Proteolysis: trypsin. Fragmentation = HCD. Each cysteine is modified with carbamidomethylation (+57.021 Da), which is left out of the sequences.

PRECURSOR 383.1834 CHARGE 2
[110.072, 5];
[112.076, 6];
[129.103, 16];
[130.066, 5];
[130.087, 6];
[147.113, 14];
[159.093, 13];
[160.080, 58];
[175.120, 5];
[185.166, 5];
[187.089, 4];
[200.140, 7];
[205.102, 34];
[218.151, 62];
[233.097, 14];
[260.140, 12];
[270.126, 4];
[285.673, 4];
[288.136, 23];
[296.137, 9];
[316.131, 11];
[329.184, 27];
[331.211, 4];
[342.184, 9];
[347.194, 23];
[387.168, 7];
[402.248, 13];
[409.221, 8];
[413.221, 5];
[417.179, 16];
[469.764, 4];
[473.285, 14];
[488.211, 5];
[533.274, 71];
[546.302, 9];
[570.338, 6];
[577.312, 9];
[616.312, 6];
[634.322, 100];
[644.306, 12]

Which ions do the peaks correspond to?
| m/z | ion |
|---|---|
| 634.32 | y5 |
| 533.27 | y4 |
| 218.15 | y2 |
| 205.10 | a2 |
| 329.18 | y3-H2O |
| 288.14 | int TW |
| 347.19 | y3 |
| 129.10 | y1-H2O |
| 417.18 | int TWE |
| 233.10 | b2 |
| 147.11 | y1 |
| 159.09 | W immonium |
| 260.14 | int TW-CO |
| 316.13 | int WE |
| 200.14 | y2-H2O |
| 387.17 | int WEA |
| 130.09 | y1-NH3 |
| 616.31 | y5-H2O |
| 270.13 | int TW-H2O |

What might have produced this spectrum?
{"MTWEAK": 0.99}

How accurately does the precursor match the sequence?
With a calculated m/z of 383.1836, the error comes to -0.6 ppm.

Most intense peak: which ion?
The signal at m/z 634.322 is annotated y5: the last 5 residues (TWEAK), charge 1+.

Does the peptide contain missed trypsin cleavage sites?
There are none.

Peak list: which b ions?
b2.